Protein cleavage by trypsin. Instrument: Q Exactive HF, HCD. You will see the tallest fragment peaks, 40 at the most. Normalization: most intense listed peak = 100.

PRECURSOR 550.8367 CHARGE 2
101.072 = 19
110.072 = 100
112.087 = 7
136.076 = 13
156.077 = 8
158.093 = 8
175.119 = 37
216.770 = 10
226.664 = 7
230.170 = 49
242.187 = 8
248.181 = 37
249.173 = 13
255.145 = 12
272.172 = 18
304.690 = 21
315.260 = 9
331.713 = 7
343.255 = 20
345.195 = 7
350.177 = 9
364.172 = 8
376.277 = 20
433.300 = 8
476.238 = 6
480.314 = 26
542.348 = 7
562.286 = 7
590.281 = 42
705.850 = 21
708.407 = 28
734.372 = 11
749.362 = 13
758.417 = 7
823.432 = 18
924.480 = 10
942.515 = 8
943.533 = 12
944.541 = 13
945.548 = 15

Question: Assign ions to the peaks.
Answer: 175.12 [y1 +R]; 272.17 [y2 +P]; 758.42 [y7]; 343.26 [b1 +(+229.16)-L]; 542.35 [b3 +QA]; 158.09 [y1-NH3]; 255.15 [y2-NH3]; 315.26 [a1]; 101.07 [imm(Q)]; 112.09 [imm(R-NH3)]; 230.17 [whole tag]

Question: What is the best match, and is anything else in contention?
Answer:
#1 (+229.16)-LQAISSPR | confident

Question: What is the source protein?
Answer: Phospholipid transfer protein (Pltp, E9PSP1), residues 431 to 438 (shared; other genes: 1).

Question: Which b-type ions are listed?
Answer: b1 and b3.

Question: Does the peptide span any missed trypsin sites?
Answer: No.

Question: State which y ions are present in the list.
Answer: y1, y2 and y7.